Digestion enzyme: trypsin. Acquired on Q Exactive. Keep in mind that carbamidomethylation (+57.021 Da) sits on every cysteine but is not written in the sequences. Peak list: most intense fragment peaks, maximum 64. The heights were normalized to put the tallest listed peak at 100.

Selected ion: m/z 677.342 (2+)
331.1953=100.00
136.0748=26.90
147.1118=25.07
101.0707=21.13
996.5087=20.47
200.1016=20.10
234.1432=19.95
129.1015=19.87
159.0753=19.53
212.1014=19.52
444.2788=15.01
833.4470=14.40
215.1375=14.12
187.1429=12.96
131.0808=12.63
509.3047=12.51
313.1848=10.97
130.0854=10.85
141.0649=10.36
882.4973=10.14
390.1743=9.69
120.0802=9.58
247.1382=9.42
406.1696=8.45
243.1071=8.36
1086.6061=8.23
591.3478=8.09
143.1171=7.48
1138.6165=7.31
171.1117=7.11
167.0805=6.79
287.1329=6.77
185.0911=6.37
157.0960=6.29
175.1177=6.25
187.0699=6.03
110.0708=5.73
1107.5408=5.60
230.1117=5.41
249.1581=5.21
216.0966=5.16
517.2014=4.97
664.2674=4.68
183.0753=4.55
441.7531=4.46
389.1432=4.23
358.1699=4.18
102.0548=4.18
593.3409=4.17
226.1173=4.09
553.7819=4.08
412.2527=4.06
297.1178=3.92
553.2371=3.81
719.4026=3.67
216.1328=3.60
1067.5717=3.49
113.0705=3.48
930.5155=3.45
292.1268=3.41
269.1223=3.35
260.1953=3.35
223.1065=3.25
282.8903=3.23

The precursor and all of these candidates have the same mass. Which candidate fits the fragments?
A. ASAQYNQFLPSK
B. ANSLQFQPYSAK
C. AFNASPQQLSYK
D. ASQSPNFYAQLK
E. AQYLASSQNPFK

ASAQYNQFLPSK, choice A. How many b and y ions does each candidate match? 11 for A, 1 for B, 1 for C, 5 for D and 2 for E.

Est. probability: 99%
Fragment assignments:
ion	m/z
immonium Q	101.07
immonium F	120.08
y1-H2O	129.10
y1-NH3	130.09
a2	131.08
immonium Y	136.07
b2-H2O	141.06
y1	147.11
internal PS-CO	157.10
b2	159.08
internal PS-H2O	167.08
internal PS	185.09
internal AQ	200.10
b3-H2O	212.10
y2-H2O	216.13
b3	230.11
y2	234.14
internal NQ	243.11
internal SAQ-H2O	269.12
internal SAQ	287.13
internal QY	292.13
y3-H2O	313.18
y3	331.20
b4	358.17
internal NQF	390.17
internal QYN	406.17
y4	444.28
internal YNQF	553.24
y9-H2O^2	553.78
y5	591.35
y6	719.40
y7	833.45
y8	996.51
y9-NH3	1107.54